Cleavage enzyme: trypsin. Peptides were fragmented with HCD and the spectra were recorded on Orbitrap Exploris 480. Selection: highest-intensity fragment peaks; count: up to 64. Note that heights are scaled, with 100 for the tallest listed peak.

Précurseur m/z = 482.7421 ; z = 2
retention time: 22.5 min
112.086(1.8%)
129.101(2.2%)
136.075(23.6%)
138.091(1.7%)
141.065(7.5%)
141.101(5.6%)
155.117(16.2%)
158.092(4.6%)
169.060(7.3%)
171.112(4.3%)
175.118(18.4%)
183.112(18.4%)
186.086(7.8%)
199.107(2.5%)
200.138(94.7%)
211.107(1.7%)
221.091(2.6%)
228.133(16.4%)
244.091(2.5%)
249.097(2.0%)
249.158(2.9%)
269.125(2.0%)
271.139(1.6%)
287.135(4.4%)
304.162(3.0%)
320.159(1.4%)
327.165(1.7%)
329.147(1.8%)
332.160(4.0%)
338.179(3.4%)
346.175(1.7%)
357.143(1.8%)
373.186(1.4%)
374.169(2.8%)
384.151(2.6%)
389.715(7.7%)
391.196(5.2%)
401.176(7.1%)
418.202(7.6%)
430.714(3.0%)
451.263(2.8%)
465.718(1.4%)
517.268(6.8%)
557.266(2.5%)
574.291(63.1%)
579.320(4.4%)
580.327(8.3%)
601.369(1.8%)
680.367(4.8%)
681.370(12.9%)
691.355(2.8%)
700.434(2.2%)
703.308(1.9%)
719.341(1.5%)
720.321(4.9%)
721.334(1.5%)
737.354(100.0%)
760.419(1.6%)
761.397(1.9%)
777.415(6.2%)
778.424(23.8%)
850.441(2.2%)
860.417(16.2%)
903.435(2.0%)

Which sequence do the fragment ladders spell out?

The 2+ precursor at m/z 482.7421 corresponds to a neutral mass of 963.470 Da.

Here is the y series, read from the C-terminus and starting from water plus a proton (19.018):
y1 175.118: +156.100 = R
y2 304.162: +129.044 = E
y3 418.202: +114.040 = N
y4 517.268: +99.066 = V
y5 574.291: +57.023 = G
y6 737.354: +163.063 = Y
y7 850.441: +113.087 = L/I
Last y ion to MH+: 114.04 = N

b series, reading in from the N-terminus, initial value a proton (1.007):
b2 228.133: +227.126 = a gap, perhaps A + R, or L/I + N, or Q + V
b3 391.196: +163.063 = Y

NLYGVNER is the matched peptide, and its calculated mass is 963.477 Da. The mass differences alone cannot distinguish L from I.

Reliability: confident
Fragment annotation:
ion	m/z
imm R-NH3	112.086
imm Y	136.075
y1-NH3	158.092
y1	175.118
a2	200.138
b2-NH3	211.107
internal-YG	221.091
b2	228.133
internal-NE	244.091
internal-GVN	271.139
y2-NH3	287.135
y2	304.162
internal-YGV	320.159
b3-H2O	373.186
b3-NH3	374.169
b3	391.196
y3-NH3	401.176
y3	418.202
y4	517.268
y5-NH3	557.266
y5	574.291
y6-H2O	719.341
y6-NH3	720.321
y6	737.354
y7	850.441